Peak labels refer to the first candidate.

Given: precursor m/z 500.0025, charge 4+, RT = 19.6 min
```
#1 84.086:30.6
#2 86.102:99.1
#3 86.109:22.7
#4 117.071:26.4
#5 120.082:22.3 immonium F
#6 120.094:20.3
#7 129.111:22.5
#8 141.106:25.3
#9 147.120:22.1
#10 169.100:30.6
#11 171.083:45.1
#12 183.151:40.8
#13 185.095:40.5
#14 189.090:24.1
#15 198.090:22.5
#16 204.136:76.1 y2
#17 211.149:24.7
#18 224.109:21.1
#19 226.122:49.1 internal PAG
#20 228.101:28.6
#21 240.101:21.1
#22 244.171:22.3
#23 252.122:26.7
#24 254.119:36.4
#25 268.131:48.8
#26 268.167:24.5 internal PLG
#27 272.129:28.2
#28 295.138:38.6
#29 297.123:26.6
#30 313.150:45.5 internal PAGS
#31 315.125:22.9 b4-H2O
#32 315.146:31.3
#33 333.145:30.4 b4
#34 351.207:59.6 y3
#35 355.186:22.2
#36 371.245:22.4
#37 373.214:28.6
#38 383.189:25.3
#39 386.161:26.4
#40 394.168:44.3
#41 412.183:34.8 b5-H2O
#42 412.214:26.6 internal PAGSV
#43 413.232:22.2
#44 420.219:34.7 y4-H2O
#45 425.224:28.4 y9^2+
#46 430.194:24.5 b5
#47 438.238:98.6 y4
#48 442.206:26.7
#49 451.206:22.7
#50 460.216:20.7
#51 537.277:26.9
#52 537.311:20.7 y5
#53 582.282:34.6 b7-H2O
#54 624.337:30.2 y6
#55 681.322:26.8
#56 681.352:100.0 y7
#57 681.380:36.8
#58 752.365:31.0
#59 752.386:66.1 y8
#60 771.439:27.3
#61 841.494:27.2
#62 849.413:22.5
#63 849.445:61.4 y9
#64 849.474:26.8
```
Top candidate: SGSTPLGASTSTTPAGSVSFGK
Probability correct: 90%
Precursor error: +3.0 ppm
Bonds covered: 10 of 21
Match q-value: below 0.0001
Residues whose order the peaks leave open: S1-T4, L6-T13, G21-K22

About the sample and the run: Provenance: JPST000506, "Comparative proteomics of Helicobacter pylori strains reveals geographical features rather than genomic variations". Experimental condition: organism: Helicobacter pylori. Protease for the digest: trypsin.